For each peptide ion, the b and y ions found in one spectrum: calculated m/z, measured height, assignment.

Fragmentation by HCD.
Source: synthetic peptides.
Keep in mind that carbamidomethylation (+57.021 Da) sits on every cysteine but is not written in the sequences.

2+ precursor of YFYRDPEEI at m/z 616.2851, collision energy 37
1100.468, 27 "b8"; 1068.500, 35 "y8"; 971.426, 84 "b7"; 921.431, 100 "y7"
758.368, 16 "y6"; 745.330, 82 "b5"; 630.303, 21 "b4"; 311.139, 33 "b2"
132.102, 64 "y1"

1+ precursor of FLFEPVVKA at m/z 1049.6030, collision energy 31
832.460, 19 "b7"; 789.451, 12 "y7"; 733.392, 26 "b6"; 642.382, 9 "y6"
634.324, 13 "b5"; 537.271, 28 "b4"; 513.340, 100 "y5"; 408.228, 30 "b3"
317.218, 19 "y3"; 261.160, 43 "b2"; 218.150, 20 "y2"

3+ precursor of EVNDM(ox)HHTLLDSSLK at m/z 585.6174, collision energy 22
813.401, 7 "y14++"; 763.867, 100 "y13++"; 706.846, 13 "y12++"; 662.372, 10 "y6"
661.296, 14 "b11++"; 649.332, 13 "y11++"; 575.814, 9 "y10++"; 440.174, 5 "b7++"
434.261, 11 "y4"; 260.197, 4 "y2"; 229.118, 15 "b2"; 147.113, 13 "y1"

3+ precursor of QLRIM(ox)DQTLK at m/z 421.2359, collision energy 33
901.456, 2 "b7"; 773.397, 10 "b6"; 751.365, 5 "y6"; 658.370, 3 "b5"
604.330, 30 "y5"; 567.321, 11 "y9++"; 511.335, 5 "b4"; 510.779, 13 "y8++"
489.303, 15 "y4"; 398.251, 15 "b3"; 387.202, 9 "b6++"; 361.245, 31 "y3"
260.197, 39 "y2"; 242.150, 1 "b2"; 199.629, 1 "b3++"; 147.113, 100 "y1"

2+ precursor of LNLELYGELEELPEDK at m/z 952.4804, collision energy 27
1790.870, 1 "y15"; 1676.827, 4 "y14"; 1563.742, 12 "y13"; 1434.700, 21 "y12"
1416.726, 3 "b12"; 1321.616, 47 "y11"; 1303.642, 6 "b11"; 1174.599, 2 "b10"
1158.552, 56 "y10"; 1101.531, 7 "y9"; 1045.556, 2 "b9"; 972.488, 15 "y8"
932.472, 5 "b8"; 859.404, 12 "y7"; 838.917, 1 "y14++"; 803.430, 2 "b7"
746.408, 6 "b6"; 730.362, 11 "y6"; 717.854, 1 "y12++"; 661.312, 1 "y11++"
601.319, 17 "y5"; 583.345, 12 "b5"; 488.235, 100 "y4"; 470.261, 31 "b4"
391.182, 3 "y3"; 341.218, 20 "b3"; 262.140, 12 "y2"; 228.134, 51 "b2"
147.113, 2 "y1"

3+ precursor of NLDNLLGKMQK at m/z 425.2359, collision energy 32
817.496, 12 "y7"; 704.412, 71 "y6"; 591.328, 100 "y5"; 534.307, 9 "y4"
523.787, 34 "y9++"; 466.273, 11 "y8++"; 406.212, 36 "y3"; 352.710, 22 "y6++"
343.161, 41 "b3"; 296.168, 29 "y5++"; 275.171, 21 "y2"; 228.134, 27 "b2"
147.113, 80 "y1"; 138.089, 7 "y2++"

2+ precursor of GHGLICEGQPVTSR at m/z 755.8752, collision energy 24
1316.663, 79 "y12"; 1259.641, 16 "y11"; 1148.552, 14 "b11"; 1146.557, 58 "y10"
1033.473, 100 "y9"; 952.431, 44 "b9"; 873.442, 21 "y8"; 767.350, 19 "b7"
744.400, 30 "y7"; 727.364, 23 "y13++"; 687.378, 11 "y6"; 658.835, 6 "y12++"
638.308, 19 "b6"; 559.320, 57 "y5"; 478.277, 68 "b5"; 365.193, 46 "b4"
363.199, 14 "y3"; 262.151, 11 "y2"; 252.109, 34 "b3"; 195.088, 69 "b2"
175.119, 14 "y1"

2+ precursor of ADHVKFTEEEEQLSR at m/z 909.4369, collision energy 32
1494.743, 10 "y12"; 1395.675, 54 "y11"; 1267.580, 66 "y10"; 1186.537, 3 "b10"
1120.512, 36 "y9"; 1057.495, 1 "b9"; 1019.464, 14 "y8"; 928.452, 1 "b8"
890.421, 11 "y7"; 873.918, 3 "y14++"; 816.405, 38 "y13++"; 799.410, 3 "b7"
761.379, 7 "y6"; 747.875, 4 "y12++"; 698.362, 14 "b6"; 632.336, 7 "y5"
551.294, 10 "b5"; 503.294, 6 "y4"; 423.199, 45 "b4"; 375.235, 1 "y3"
324.130, 100 "b3"; 262.151, 3 "y2"; 175.119, 5 "y1"

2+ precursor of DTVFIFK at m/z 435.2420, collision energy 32
754.450, 2 "y6"; 653.402, 36 "y5"; 554.334, 61 "y4"; 463.219, 1 "b4"
407.265, 26 "y3"; 327.205, 1 "y5++"; 316.150, 5 "b3"; 294.181, 100 "y2"
277.670, 1 "y4++"; 217.082, 29 "b2"; 147.113, 27 "y1"

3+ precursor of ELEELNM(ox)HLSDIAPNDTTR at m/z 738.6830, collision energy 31
1089.517, 21 "y10"; 1002.485, 14 "y9"; 986.457, 21 "y17++"; 921.936, 13 "y16++"
887.458, 14 "y8"; 857.415, 12 "y15++"; 800.873, 7 "y14++"; 774.374, 32 "y7"
703.337, 100 "y6"; 606.284, 14 "y5"; 492.241, 7 "y4"; 377.214, 11 "y3"
372.177, 6 "b3"; 352.172, 30 "y6++"; 243.134, 19 "b2"; 175.119, 13 "y1"

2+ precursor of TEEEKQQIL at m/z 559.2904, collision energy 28
1016.526, 3 "y8"; 986.479, 15 "b8"; 887.483, 64 "y7"; 873.395, 100 "b7"
758.441, 16 "y6"; 745.336, 19 "b6"; 629.398, 13 "y5"; 617.278, 6 "b5"
501.303, 3 "y4"; 493.743, 12 "b8++"; 489.183, 12 "b4"; 437.201, 49 "b7++"
373.245, 2 "y3"; 373.172, 3 "b6++"; 360.140, 13 "b3"; 245.186, 22 "y2"
231.098, 82 "b2"; 132.102, 18 "y1"

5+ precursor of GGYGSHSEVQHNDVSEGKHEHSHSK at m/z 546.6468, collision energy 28
864.396, 10 "y15++"; 861.396, 10 "y7"; 799.031, 7 "y21+++"; 795.866, 30 "y14++"
770.020, 13 "y20+++"; 738.845, 34 "y13++"; 734.316, 9 "b14++"; 724.337, 55 "y6"
724.334, 55 "y19+++"; 712.311, 11 "b20+++"; 695.323, 9 "y18+++"; 684.782, 33 "b13++"
681.331, 25 "y12++"; 669.296, 100 "b19+++"; 652.309, 16 "y17+++"; 631.797, 91 "y11++"
595.295, 31 "y5"; 588.281, 16 "y10++"; 576.600, 46 "y15+++"; 570.247, 19 "b11++"
559.226, 4 "b6"; 530.913, 8 "y14+++"; 523.760, 27 "y9++"; 458.236, 13 "y4"
456.857, 8 "b13+++"; 454.557, 4 "y12+++"; 431.202, 44 "y7++"; 421.534, 12 "y11+++"
380.500, 6 "b11+++"; 349.509, 19 "y9+++"; 335.135, 7 "b4"; 278.114, 20 "b3"
234.145, 14 "y2"; 147.113, 8 "y1"; 115.050, 90 "b2"

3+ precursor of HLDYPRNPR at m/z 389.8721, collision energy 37
802.432, 1 "y6"; 639.369, 4 "y5"; 542.316, 1 "y4"; 529.241, 7 "b4"
515.775, 31 "y8++"; 459.233, 14 "y7++"; 448.722, 3 "b7++"; 401.720, 100 "y6++"
391.701, 3 "b6++"; 386.215, 15 "y3"; 366.177, 13 "b3"; 320.188, 18 "y5++"
272.172, 17 "y2"; 271.662, 1 "y4++"; 251.150, 17 "b2"; 175.119, 25 "y1"
136.589, 1 "y2++"